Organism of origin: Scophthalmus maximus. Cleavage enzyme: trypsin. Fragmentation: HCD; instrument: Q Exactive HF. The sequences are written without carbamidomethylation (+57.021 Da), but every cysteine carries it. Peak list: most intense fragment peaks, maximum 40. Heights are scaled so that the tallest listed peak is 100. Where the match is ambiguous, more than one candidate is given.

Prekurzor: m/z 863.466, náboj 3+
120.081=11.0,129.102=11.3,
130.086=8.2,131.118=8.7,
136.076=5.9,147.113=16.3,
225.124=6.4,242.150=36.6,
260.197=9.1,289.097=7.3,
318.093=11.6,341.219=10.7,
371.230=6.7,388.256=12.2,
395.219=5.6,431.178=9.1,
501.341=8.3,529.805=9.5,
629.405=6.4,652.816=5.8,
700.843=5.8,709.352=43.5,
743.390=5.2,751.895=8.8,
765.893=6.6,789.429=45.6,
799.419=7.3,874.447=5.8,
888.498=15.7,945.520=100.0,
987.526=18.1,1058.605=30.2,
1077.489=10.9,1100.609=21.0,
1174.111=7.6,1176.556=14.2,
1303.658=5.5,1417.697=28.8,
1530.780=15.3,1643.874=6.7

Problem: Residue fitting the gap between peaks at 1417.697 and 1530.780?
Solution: Observed 113.083, residue mass 113.084, matched to leucine or isoleucine (L/I).

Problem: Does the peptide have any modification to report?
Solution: No, none to report.

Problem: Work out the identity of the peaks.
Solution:
* 147.113 = y1
* 260.197 = y2
* 388.256 = y3
* 501.341 = y4
* 789.429 = y6
* 395.219 = y6^2
* 888.498 = y7
* 945.520 = y8
* 1058.605 = y9
* 529.805 = y9^2
* 1174.111 = y20^2
* 242.150 = b2
* 341.219 = b3
* 874.447 = b7
* 987.526 = b8
* 1100.609 = b9
* 1417.697 = b12
* 709.352 = b12^2
* 1530.780 = b13
* 765.893 = b13^2
* 1643.874 = b14
* 129.102 = y1-H2O
* 130.086 = y1-NH3
* 371.230 = y3-NH3
* 225.124 = b2-NH3
* 700.843 = b12-NH3^2
* 289.097 = internal-CQ
* 318.093 = internal-SDD
* 431.178 = internal-LSDD
* 120.081 = F immonium

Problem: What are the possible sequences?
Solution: LQVFDRDLLSDDLLGVCQIQIK (very high)

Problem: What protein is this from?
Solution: C2 domain-containing protein (F2P81_013782, A0A6A4SEZ8), residues 286 to 307; number of other genes with the same peptide: 2.